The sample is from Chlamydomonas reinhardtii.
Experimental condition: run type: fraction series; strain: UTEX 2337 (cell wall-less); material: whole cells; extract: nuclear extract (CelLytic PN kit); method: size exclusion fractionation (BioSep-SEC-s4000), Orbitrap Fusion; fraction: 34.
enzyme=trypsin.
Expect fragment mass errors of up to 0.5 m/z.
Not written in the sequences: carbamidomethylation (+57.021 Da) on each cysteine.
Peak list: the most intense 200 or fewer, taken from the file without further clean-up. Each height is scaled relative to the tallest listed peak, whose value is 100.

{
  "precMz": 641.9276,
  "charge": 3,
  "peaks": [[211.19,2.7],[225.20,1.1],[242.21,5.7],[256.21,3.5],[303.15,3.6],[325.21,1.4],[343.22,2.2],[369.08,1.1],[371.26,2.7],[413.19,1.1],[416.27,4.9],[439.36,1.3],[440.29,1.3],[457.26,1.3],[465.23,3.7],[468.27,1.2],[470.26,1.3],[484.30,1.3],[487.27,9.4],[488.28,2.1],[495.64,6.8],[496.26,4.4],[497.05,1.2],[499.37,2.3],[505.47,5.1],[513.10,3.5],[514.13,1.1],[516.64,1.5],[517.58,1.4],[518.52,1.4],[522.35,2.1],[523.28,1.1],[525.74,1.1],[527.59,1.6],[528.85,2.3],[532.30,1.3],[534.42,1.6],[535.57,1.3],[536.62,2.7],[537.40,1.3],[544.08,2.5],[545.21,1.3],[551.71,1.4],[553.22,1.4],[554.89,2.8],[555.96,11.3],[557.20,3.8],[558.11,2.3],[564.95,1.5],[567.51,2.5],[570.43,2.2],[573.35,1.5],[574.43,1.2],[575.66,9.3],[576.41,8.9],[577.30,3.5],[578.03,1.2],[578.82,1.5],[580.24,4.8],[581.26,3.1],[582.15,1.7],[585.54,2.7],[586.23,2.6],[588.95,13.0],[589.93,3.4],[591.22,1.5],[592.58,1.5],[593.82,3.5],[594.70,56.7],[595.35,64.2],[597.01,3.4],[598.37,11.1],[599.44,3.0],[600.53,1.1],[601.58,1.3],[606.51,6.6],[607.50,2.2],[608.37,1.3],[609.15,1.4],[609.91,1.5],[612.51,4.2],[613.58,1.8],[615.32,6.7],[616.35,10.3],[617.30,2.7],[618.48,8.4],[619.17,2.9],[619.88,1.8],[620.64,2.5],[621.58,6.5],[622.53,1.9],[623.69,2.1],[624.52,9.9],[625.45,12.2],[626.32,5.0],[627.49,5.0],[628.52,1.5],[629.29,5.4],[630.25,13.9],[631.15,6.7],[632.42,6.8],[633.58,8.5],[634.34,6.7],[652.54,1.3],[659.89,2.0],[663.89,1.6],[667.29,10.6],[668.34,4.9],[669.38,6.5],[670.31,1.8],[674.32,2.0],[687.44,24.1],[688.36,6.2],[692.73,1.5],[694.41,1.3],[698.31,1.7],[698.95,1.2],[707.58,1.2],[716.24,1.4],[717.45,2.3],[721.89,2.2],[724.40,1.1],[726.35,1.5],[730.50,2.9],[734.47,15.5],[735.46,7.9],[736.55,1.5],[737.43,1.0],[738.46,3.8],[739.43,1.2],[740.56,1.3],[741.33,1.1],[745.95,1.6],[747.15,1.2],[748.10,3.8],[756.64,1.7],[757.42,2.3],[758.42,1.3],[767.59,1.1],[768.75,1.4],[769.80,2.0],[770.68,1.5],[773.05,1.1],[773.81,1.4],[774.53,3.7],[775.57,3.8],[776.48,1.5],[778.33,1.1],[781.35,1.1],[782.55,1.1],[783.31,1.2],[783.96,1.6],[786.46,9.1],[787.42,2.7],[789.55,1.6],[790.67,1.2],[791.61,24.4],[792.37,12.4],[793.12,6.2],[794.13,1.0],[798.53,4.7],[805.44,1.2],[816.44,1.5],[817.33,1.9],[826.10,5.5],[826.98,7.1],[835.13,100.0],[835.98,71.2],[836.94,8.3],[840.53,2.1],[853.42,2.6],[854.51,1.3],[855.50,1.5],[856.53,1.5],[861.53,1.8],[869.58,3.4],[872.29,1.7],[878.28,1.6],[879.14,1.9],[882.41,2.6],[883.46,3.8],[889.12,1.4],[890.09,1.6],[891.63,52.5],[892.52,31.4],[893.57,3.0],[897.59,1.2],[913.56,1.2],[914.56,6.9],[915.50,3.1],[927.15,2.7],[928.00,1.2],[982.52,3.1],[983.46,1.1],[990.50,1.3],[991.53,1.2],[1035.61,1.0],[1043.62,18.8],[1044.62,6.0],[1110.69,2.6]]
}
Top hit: AAISNWMCHDASDACSK
ID confidence: 99%
Other contenders: -
Modifications: only the fixed ones
Calculated monoisotopic mass: 1922.7710 Da
Mass error: -5.2 ppm
Share of listed intensity explained: 30%
Backbone bonds with an ion: 11 of 16
Protein match: Saposin B-type domain-containing protein (CHLRE_03g151700v5, A8J2L8)
Protein positions: 151-167
Neutral mass: 1922.761 Da
Residues whose order the peaks leave open: W6-M7, C8-H9, A14-K17
Marked peaks:
- 835.13: y14 2+
- 594.70: y15 3+
- 891.63: y15 2+
- 791.61: y13 2+
- 734.47: y12 2+
- 625.45: b6-H2O
- 667.29: y6
- 575.66: y10 2+
- 618.48: y16 3+
- 668.34: y6 M+1
- 580.24: y5
- 738.46: y7
- 465.23: y4
- 256.21: b3
- 853.42: y8
- 343.22: b4
- 854.51: y8 M+1
- 739.43: y7 M+1